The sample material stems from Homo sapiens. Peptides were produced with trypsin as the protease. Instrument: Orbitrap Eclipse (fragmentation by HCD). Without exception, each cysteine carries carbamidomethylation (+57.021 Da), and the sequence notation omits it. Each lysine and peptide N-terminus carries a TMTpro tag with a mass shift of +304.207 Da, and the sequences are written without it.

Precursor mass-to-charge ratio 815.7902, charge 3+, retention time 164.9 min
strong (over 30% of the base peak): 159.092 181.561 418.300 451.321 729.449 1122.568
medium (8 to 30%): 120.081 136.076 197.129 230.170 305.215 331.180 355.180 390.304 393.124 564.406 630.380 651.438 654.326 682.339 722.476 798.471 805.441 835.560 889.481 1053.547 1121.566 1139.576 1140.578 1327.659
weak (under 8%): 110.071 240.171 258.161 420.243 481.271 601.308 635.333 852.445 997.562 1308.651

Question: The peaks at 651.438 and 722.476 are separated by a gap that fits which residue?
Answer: Between the peaks lies a gap of 71.038, matching alanine (A), for which the residue mass is 71.037.

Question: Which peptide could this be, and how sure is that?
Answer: LPDVCYSWWVLASLK
Match probability: 0.99

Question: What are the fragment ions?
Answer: 136.08 -> imm(Y), 159.09 -> imm(W), 305.22 -> tag ion, 390.30 -> a1, 418.30 -> b1, 451.32 -> y1, 564.41 -> y2, 630.38 -> b3, 651.44 -> y3, 722.48 -> y4, 729.45 -> b4, 835.56 -> y5, 889.48 -> b5, 1121.57 -> b7-H2O, 1139.58 -> b7

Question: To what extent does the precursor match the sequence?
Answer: Calculated m/z 815.7880 implies an error of +2.6 ppm.

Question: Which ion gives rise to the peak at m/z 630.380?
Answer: You are looking at b3 at m/z 630.380, which corresponds to the first 3 residues (LPD), charge 1+.

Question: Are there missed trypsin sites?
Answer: The peptide contains none.

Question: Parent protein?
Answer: Geranylgeranyl transferase type-2 subunit beta (RABGGTB, P53611), residues 236 to 250.